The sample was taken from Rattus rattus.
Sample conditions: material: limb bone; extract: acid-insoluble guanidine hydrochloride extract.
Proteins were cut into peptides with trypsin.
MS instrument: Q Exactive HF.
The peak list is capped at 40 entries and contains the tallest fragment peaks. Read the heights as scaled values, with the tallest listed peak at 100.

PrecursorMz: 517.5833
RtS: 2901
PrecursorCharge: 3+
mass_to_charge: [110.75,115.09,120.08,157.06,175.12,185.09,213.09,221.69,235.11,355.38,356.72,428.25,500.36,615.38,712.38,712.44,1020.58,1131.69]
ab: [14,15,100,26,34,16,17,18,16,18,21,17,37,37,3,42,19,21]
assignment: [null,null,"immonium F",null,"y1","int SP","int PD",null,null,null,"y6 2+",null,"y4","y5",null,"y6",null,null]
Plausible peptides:
  SDFEDSASPDLLVR 0.90
Modifications: none
Theoretical neutral mass: 1549.7260 Da
Precursor error: +1.3 ppm
Explained intensity: 65%
Bonds covered: 4 of 13
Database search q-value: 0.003
Source protein: Matrix extracellular phosphoglycoprotein (Mepe, Q9ES02)
Peptide ends: one end was not made by the enzyme
Residues the ladder does not order: S1-S8, L11-V13